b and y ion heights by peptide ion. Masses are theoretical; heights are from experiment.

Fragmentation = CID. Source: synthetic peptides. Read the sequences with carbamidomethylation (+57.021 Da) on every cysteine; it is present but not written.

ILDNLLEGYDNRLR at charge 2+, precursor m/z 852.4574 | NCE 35
288.203 ... 100 <y(2)>
342.202 ... 100 <b(3)>
444.304 ... 100 <y(3)>
447.233 ... 500 <y(7)++>
456.245 ... 400 <b(4)>
558.347 ... 2600 <y(4)>
568.296 ... 400 <y(9)++>
569.329 ... 500 <b(5)>
624.838 ... 300 <y(10)++>
673.374 ... 1200 <y(5)>
682.413 ... 10000 <b(6)>
739.373 ... 900 <y(12)++>
795.915 ... 300 <y(13)++>
811.456 ... 300 <b(7)>
836.437 ... 100 <y(6)>
893.459 ... 1300 <y(7)>
1022.501 ... 200 <y(8)>
1031.541 ... 100 <b(9)>
1135.585 ... 100 <y(9)>
1146.568 ... 400 <b(10)>
1416.712 ... 200 <b(12)>
1529.796 ... 400 <b(13)>

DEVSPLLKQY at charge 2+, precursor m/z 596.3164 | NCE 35
182.081 ... 1400 <y(1)>
245.077 ... 5801 <b(2)>
310.140 ... 1801 <y(2)>
344.145 ... 4199 <b(3)>
381.231 ... 900 <y(6)++>
424.747 ... 300 <y(7)++>
431.177 ... 5298 <b(4)>
438.235 ... 6001 <y(3)>
441.750 ... 100 <b(8)++>
474.282 ... 3101 <y(8)++>
505.779 ... 5400 <b(9)++>
528.230 ... 200 <b(5)>
538.803 ... 700 <y(9)++>
551.319 ... 2200 <y(4)>
641.314 ... 1600 <b(6)>
664.403 ... 300 <y(5)>
754.398 ... 6802 <b(7)>
761.456 ... 10000 <y(6)>
848.488 ... 9800 <y(7)>
882.493 ... 2300 <b(8)>
947.556 ... 2000 <y(8)>
1010.552 ... 5898 <b(9)>

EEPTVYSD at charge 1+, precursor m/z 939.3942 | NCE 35
457.193 ... 200 <b(4)>
483.209 ... 300 <y(4)>
556.261 ... 2700 <b(5)>
681.309 ... 10000 <y(6)>
719.325 ... 5898 <b(6)>
806.357 ... 2800 <b(7)>
810.352 ... 100 <y(7)>

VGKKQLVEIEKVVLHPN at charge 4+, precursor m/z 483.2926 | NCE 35
230.114 ... 3000 <y(2)>
240.632 ... 300 <y(4)++>
290.166 ... 100 <y(5)++>
327.719 ... 300 <b(6)++>
339.700 ... 600 <y(6)++>
350.210 ... 500 <y(9)+++>
367.172 ... 200 <y(3)>
377.253 ... 1300 <b(7)++>
403.748 ... 600 <y(7)++>
413.287 ... 100 <b(4)>
426.247 ... 600 <y(11)+++>
441.774 ... 1899 <b(8)++>
451.282 ... 2100 <b(12)+++>
463.942 ... 800 <y(12)+++>
468.269 ... 600 <y(8)++>
498.316 ... 700 <b(9)++>
521.999 ... 200 <b(14)+++>
524.811 ... 500 <y(9)++>
541.346 ... 200 <b(5)>
549.326 ... 500 <y(14)+++>
562.837 ... 1200 <b(10)++>
567.686 ... 10000 <b(15)+++>
579.325 ... 2000 <y(5)>
589.332 ... 1200 <y(10)++>
592.024 ... 700 <y(15)+++>
611.031 ... 7500 <y(16)+++>
626.885 ... 2000 <b(11)++>
638.867 ... 600 <y(11)++>
654.430 ... 800 <b(6)>
676.419 ... 500 <b(12)++>
678.393 ... 1000 <y(6)>
695.409 ... 500 <y(12)++>
725.953 ... 200 <b(13)++>
753.498 ... 400 <b(7)>
759.438 ... 200 <y(13)++>
782.495 ... 800 <b(14)++>
806.488 ... 100 <y(7)>
823.485 ... 300 <y(14)++>
882.541 ... 300 <b(8)>
995.625 ... 200 <b(9)>
1124.667 ... 200 <b(10)>

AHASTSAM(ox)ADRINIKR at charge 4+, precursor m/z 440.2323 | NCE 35
175.119 ... 517 <y(1)>
209.103 ... 3447 <b(2)>
267.180 ... 862 <y(6)+++>
280.140 ... 862 <b(3)>
303.214 ... 345 <y(2)>
313.648 ... 345 <b(7)++>
329.202 ... 517 <y(8)+++>
372.501 ... 345 <b(11)+++>
378.213 ... 4656 <y(9)+++>
387.166 ... 690 <b(8)++>
400.267 ... 1035 <y(6)++>
401.892 ... 5000 <y(10)+++>
410.196 ... 345 <b(12)+++>
416.298 ... 690 <y(3)>
422.685 ... 4656 <b(9)++>
457.780 ... 1379 <y(7)++>
464.586 ... 1552 <y(12)+++>
468.220 ... 517 <b(5)>
493.299 ... 7759 <y(8)++>
493.596 ... 6035 <y(13)+++>
517.275 ... 10000 <y(14)+++>
555.252 ... 2932 <b(6)>
558.249 ... 690 <b(11)++>
562.962 ... 345 <y(15)+++>
566.816 ... 7588 <y(9)++>
602.335 ... 3276 <y(10)++>
614.791 ... 345 <b(12)++>
626.289 ... 1897 <b(7)>
645.851 ... 1897 <y(11)++>
671.812 ... 345 <b(13)++>
696.375 ... 1724 <y(12)++>
739.891 ... 517 <y(13)++>

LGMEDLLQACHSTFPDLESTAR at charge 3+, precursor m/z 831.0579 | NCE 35
431.196 ... 200 <b(4)>
434.236 ... 700 <y(4)>
444.725 ... 2100 <y(8)++>
518.259 ... 1000 <y(9)++>
546.223 ... 400 <b(5)>
563.278 ... 900 <y(5)>
634.792 ... 300 <b(11)++>
659.307 ... 900 <b(6)>
676.362 ... 1200 <y(6)>
678.308 ... 300 <b(12)++>
680.828 ... 600 <y(12)++>
728.832 ... 1000 <b(13)++>
760.844 ... 1700 <y(13)++>
772.391 ... 900 <b(7)>
791.389 ... 1000 <y(7)>
796.362 ... 3201 <y(14)++>
802.366 ... 2700 <b(14)++>
860.391 ... 2400 <y(15)++>
888.442 ... 10000 <y(8)>
900.450 ... 800 <b(8)>
908.406 ... 500 <b(16)++>
916.933 ... 4399 <y(16)++>
964.948 ... 500 <b(17)++>
971.487 ... 400 <b(9)>
973.475 ... 2200 <y(17)++>
1029.469 ... 500 <b(18)++>
1030.989 ... 3899 <y(18)++>
1035.510 ... 2100 <y(9)>
1095.510 ... 3101 <y(19)++>
1123.509 ... 100 <b(20)++>
1131.517 ... 200 <b(10)>
1136.558 ... 400 <y(10)>
1159.027 ... 100 <b(21)++>
1161.031 ... 900 <y(20)++>
1189.541 ... 1801 <y(21)++>
1223.590 ... 400 <y(11)>
1268.576 ... 100 <b(11)>
1456.656 ... 400 <b(13)>
1603.724 ... 700 <b(14)>

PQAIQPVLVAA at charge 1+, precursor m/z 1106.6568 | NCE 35
410.240 ... 700 <b(4)>
538.298 ... 2400 <b(5)>
569.366 ... 1200 <y(6)>
635.351 ... 200 <b(6)>
697.424 ... 700 <y(7)>
734.420 ... 1500 <b(7)>
847.504 ... 3201 <b(8)>
946.572 ... 10000 <b(9)>
1017.609 ... 5601 <b(10)>

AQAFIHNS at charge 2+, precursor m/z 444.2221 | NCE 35
200.103 ... 4199 <b(2)>
220.093 ... 200 <y(2)>
271.140 ... 2100 <b(3)>
357.152 ... 1100 <y(3)>
391.701 ... 700 <b(7)++>
408.704 ... 600 <y(7)++>
418.208 ... 1100 <b(4)>
470.236 ... 1600 <y(4)>
531.293 ... 600 <b(5)>
617.304 ... 3101 <y(5)>
668.352 ... 300 <b(6)>
688.341 ... 10000 <y(6)>

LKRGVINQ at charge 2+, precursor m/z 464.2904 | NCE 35
147.076 ... 1400 <y(1)>
228.158 ... 300 <b(4)++>
242.186 ... 200 <b(2)>
261.119 ... 2300 <y(2)>
334.234 ... 600 <b(6)++>
374.203 ... 700 <y(3)>
391.256 ... 2400 <b(7)++>
398.287 ... 900 <b(3)>
407.748 ... 800 <y(7)++>
455.309 ... 10000 <b(4)>
530.293 ... 200 <y(5)>
554.377 ... 1899 <b(5)>
667.461 ... 6001 <b(6)>
686.394 ... 1200 <y(6)>
781.504 ... 5000 <b(7)>

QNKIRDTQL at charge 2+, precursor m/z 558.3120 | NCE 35
243.109 ... 1400 <b(2)>
260.160 ... 900 <y(2)>
361.208 ... 6802 <y(3)>
371.204 ... 500 <b(3)>
373.214 ... 200 <y(6)++>
378.212 ... 200 <b(6)++>
428.735 ... 1400 <b(7)++>
437.261 ... 2100 <y(7)++>
476.235 ... 3501 <y(4)>
484.288 ... 10000 <b(4)>
492.765 ... 9502 <b(8)++>
494.283 ... 2100 <y(8)++>
632.336 ... 2700 <y(5)>
640.389 ... 700 <b(5)>
745.420 ... 3501 <y(6)>
755.416 ... 6201 <b(6)>
856.464 ... 1000 <b(7)>
873.515 ... 2700 <y(7)>